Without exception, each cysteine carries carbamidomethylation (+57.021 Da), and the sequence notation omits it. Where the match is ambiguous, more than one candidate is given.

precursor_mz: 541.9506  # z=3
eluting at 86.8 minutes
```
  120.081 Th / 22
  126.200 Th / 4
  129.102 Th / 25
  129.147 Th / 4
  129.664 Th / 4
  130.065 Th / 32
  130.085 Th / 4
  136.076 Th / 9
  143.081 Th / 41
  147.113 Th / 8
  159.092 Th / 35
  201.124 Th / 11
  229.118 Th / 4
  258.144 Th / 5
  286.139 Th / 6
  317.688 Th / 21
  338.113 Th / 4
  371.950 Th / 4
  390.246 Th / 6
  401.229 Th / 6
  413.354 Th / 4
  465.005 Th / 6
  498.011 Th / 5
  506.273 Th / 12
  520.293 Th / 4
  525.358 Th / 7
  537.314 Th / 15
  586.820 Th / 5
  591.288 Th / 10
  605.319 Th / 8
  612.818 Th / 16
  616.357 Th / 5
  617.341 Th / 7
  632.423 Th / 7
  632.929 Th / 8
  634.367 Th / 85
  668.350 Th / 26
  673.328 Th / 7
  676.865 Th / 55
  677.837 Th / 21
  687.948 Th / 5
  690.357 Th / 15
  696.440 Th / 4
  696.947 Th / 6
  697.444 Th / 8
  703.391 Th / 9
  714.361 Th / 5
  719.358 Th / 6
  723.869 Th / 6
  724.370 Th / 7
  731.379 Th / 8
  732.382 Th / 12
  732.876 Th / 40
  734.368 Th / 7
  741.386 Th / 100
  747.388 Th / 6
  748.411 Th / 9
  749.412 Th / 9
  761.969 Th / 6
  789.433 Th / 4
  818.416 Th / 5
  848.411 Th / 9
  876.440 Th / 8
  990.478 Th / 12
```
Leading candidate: [Carbamyl]-VEYRVWNPFRSK
Match probability: 85%
Formula: C75H110N22O19
Precursor mass error: -1.1 ppm
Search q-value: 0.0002
Protein's organism: Trichoplusia ni
Residues whose order the peaks leave open: Y3-R4, R10-S11
Ion assignments: 147.11 = y1+, 390.25 = y3+, 537.31 = y4+, 634.37 = y5+, 317.69 = y5++, 748.41 = y6+, 676.87 = y10++, 741.39 = y11++, 143.08 = b1+, 591.29 = b4+, 690.36 = b5+, 876.44 = b6+, 990.48 = b7+, 129.10 = y1-H2O+, 130.09 = y1-NH3+, 616.36 = y5-H2O+, 617.34 = y5-NH3+, 731.38 = y6-NH3+, 586.82 = y9-NH3++, 668.35 = y10-NH3++, 732.38 = y11-H2O++, 732.88 = y11-NH3++, 673.33 = b5-NH3+, 401.23 = internal PFR, 605.32 = internal YRVW, 120.08 = imm F, 136.08 = imm Y, 159.09 = imm W

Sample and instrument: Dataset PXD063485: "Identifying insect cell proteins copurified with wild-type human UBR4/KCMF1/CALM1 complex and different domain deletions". The biological source of the sample is Trichoplusia ni. Experimental condition: strain: High Five cells; material: purified recombinant human UBR4/KCMF1/CALM1 complex with copurified insect proteins; extract: HisTrap affinity and size-exclusion purification. Proteins were digested with trypsin. For these measurements the instrument was Orbitrap Exploris 480 and fragmentation was done by HCD.